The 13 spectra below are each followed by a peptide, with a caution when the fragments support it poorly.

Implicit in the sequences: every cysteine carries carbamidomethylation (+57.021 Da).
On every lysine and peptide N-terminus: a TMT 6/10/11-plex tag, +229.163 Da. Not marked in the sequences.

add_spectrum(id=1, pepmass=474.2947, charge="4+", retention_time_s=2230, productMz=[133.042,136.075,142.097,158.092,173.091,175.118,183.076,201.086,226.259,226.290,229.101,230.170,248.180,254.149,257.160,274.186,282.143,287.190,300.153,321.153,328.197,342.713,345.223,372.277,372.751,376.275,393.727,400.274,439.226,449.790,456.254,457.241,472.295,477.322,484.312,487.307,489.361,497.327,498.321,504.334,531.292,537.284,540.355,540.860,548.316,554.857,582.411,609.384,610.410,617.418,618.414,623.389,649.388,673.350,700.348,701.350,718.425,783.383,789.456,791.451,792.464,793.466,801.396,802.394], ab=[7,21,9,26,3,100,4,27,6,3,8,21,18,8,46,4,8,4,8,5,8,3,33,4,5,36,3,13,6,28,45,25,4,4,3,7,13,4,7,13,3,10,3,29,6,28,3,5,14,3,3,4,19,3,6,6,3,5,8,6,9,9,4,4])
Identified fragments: no assignments
Plausible peptides: not identified

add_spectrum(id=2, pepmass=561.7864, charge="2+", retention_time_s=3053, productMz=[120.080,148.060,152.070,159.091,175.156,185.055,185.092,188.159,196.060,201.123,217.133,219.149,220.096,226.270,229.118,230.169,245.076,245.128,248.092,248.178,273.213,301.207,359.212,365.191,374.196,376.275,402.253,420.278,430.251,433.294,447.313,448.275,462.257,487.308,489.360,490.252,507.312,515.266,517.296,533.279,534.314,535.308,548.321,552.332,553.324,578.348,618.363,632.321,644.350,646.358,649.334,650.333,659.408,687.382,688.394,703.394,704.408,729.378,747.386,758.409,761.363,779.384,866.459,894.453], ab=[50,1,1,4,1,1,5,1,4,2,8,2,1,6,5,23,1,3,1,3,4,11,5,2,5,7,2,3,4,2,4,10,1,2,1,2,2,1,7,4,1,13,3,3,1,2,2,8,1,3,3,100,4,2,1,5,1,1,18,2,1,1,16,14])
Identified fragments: no assignments
Plausible peptides: unknown

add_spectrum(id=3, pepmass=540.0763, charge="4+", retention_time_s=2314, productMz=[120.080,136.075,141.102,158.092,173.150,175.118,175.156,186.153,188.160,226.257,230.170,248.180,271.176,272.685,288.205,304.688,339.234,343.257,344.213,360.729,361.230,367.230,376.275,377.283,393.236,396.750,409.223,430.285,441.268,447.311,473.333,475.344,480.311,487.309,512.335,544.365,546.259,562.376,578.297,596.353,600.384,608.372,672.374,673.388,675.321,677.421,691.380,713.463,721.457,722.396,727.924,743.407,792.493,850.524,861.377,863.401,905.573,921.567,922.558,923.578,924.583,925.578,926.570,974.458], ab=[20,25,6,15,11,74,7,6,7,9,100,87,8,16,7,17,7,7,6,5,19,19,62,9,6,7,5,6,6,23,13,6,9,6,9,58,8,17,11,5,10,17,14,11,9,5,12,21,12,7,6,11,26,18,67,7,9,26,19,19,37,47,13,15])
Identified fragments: no assignments
Plausible peptides: no peptide assigned

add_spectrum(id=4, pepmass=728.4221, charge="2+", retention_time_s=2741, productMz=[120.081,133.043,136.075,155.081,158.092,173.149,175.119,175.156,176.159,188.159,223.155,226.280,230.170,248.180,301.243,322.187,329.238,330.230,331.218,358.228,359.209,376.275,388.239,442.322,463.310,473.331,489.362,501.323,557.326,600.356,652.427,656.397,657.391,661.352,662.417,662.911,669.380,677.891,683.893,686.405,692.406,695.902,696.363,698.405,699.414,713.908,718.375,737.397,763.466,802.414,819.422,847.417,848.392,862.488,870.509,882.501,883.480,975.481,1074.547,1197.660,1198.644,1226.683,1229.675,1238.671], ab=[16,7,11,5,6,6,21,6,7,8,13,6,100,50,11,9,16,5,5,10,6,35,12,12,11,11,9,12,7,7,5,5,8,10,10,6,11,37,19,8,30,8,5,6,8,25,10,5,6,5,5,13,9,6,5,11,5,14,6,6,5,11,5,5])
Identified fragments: no assignments
Plausible peptides: no confident match

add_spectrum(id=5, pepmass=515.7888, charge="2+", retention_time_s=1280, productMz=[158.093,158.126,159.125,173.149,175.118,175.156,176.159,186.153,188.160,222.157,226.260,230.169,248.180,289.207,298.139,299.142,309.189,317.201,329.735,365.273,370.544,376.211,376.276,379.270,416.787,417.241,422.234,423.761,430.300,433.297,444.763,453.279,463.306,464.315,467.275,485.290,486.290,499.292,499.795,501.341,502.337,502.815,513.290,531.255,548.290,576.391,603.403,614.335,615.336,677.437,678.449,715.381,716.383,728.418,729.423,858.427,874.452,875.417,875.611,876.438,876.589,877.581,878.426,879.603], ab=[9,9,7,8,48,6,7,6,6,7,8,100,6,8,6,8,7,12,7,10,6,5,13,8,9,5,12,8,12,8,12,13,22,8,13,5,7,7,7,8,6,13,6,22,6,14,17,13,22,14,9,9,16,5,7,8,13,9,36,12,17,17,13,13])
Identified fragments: 175.118 -> y1 +R, 417.241 -> y3 +IE, 317.201 -> b1 +S, 485.290 -> b3 +PA, 614.335 -> b4 +E, 158.093 -> y1-NH3, 289.207 -> a1, 230.169 -> tag ion
Plausible peptides:
1) SPAEIER, probability 30%

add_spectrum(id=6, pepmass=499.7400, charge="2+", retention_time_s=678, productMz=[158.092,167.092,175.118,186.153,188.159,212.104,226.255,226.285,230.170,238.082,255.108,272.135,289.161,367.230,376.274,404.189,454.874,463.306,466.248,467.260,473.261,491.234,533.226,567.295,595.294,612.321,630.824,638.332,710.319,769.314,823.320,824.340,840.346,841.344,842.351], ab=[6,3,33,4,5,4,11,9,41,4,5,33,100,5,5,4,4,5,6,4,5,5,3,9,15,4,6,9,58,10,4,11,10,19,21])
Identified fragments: no assignments
Plausible peptides: not identified

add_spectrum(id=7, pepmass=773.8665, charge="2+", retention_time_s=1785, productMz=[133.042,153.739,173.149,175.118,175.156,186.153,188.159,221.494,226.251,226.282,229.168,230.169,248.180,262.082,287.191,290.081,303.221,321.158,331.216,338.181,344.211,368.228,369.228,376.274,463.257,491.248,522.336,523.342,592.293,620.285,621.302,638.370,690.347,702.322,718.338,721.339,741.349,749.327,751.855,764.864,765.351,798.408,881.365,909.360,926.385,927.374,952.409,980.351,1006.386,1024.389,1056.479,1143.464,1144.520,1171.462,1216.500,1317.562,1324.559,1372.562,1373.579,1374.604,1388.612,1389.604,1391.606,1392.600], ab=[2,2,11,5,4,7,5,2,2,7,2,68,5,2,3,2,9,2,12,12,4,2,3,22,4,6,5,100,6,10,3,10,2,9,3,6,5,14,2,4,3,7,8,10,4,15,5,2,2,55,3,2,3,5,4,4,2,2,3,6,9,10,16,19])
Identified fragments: no assignments
Plausible peptides: no reliable match

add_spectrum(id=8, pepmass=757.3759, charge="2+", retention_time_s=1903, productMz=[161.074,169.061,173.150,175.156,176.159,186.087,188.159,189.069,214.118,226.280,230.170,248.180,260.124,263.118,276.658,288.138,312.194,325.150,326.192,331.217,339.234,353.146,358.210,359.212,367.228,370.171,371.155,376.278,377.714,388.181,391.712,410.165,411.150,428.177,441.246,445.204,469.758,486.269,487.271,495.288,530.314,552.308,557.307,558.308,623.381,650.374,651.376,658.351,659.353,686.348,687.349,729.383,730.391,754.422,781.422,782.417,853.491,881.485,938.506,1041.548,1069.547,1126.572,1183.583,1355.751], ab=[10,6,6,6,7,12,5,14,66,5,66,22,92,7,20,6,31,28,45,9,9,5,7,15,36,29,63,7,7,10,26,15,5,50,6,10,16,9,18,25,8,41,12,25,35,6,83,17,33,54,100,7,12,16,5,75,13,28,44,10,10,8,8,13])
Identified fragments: no assignments
Plausible peptides: unknown

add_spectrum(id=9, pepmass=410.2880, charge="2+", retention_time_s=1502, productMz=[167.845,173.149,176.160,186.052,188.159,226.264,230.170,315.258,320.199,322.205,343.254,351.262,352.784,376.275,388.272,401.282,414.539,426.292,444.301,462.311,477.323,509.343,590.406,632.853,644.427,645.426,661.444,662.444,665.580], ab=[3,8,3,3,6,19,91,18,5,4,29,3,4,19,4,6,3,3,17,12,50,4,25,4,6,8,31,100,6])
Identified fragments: no assignments
Plausible peptides: no peptide assigned

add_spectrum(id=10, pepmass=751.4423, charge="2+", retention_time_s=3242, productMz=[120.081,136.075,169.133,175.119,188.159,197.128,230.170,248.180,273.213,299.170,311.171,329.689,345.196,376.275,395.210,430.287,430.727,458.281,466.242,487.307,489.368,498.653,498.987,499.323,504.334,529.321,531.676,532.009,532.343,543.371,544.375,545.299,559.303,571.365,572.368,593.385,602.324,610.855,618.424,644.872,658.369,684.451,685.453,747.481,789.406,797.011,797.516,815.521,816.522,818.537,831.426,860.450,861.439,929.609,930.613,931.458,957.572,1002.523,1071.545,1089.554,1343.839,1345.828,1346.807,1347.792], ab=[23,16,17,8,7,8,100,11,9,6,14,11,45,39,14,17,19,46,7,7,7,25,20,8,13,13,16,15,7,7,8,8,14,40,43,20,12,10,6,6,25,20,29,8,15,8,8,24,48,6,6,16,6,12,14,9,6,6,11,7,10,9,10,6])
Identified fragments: no assignments
Plausible peptides: no confident match

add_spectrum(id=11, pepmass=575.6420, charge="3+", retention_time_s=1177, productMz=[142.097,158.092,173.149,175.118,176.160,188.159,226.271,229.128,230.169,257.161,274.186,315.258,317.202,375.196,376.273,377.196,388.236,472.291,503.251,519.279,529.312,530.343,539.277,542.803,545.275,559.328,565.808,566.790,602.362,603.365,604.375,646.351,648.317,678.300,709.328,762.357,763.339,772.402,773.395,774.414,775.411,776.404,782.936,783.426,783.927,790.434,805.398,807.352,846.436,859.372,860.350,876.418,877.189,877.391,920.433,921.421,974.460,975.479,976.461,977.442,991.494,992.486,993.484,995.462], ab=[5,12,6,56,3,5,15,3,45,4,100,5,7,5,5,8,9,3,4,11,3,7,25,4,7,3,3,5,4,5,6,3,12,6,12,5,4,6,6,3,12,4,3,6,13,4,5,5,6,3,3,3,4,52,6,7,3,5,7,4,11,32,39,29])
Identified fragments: no assignments
Plausible peptides: unassigned

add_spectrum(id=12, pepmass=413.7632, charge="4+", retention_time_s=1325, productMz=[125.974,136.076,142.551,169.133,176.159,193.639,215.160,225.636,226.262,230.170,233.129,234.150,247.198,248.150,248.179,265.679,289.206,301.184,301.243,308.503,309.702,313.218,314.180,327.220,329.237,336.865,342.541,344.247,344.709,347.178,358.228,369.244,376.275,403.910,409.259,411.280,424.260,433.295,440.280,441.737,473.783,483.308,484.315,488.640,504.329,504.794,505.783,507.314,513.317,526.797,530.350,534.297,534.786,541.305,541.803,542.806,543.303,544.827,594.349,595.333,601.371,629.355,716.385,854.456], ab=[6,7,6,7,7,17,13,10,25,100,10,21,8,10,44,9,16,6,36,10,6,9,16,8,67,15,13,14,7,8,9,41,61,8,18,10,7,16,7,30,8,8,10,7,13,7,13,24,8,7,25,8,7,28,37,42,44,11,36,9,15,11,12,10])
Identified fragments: no assignments
Plausible peptides: no reliable match

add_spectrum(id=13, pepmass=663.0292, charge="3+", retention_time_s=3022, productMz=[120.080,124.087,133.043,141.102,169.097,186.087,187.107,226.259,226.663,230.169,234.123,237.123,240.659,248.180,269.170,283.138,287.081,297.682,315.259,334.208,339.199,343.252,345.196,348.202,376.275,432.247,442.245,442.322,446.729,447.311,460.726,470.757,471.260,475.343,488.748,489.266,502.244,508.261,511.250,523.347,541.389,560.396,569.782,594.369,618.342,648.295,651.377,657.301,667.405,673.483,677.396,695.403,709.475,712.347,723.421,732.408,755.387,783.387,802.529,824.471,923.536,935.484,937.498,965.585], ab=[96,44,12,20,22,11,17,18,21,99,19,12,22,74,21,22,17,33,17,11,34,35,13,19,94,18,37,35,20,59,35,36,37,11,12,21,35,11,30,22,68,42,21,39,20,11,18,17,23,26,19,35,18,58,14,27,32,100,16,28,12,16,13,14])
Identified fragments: no assignments
Plausible peptides: none found

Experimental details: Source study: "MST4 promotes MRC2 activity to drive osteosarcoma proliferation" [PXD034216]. Origin (species): Homo sapiens. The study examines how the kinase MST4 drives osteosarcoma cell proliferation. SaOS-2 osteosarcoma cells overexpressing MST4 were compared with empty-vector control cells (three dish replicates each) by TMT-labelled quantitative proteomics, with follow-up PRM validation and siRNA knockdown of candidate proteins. Recorded for this sample: strain: SaOS-2; material: osteosarcoma cells; tmt mix: MST4 overexpression and empty vector control, three replicates each. Proteins were digested with trypsin. The spectra come from Orbitrap Fusion, and fragmentation was by HCD.